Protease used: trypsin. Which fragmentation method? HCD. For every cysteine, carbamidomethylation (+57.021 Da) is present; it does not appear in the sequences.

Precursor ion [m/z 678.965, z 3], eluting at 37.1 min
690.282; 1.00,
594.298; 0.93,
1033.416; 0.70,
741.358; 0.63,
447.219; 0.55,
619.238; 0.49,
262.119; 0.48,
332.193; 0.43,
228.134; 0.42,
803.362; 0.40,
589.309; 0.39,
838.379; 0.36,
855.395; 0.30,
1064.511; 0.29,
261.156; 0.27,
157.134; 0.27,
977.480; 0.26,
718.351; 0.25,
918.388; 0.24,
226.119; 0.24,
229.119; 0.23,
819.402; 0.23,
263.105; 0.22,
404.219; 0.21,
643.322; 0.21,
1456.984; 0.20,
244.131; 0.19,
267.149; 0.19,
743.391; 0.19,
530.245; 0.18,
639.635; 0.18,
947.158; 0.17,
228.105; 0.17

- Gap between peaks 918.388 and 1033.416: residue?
  For a gap of 115.028, the match is aspartate (D), with residue mass 115.027.

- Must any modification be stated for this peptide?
  Nope.

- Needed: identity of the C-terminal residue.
  Lysine, symbol K.

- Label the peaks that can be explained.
  261.156 = y2+ +NK, 332.193 = y3+ +A, 447.219 = y4+ +D, 741.358 = y6+ +FF, 855.395 = y7+ +N, 244.131 = b2+ +KD, 619.238 = b5+ +DEM, 690.282 = b6+ +A, 803.362 = b7+ +L, 918.388 = b8+ +D, 1033.416 = b9+ +D, 838.379 = y7-NH3+, 226.119 = b2-H2O+, 229.119 = internal LD, 262.119 = internal FN, 263.105 = internal DF

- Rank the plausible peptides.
  1. KDDEMALDDFNFFDANK 99%

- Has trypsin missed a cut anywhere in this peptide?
  Count: 1. Location: after K1.

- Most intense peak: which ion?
  What appears at m/z 690.282 is b6+, namely the first 6 residues (KDDEMA), charge 1+.

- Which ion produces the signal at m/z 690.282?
  The ion observed at m/z 690.282 is b6+. It represents the first 6 residues (KDDEMA), charge 1+.

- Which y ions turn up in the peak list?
  y2, y3, y4, y6 and y7.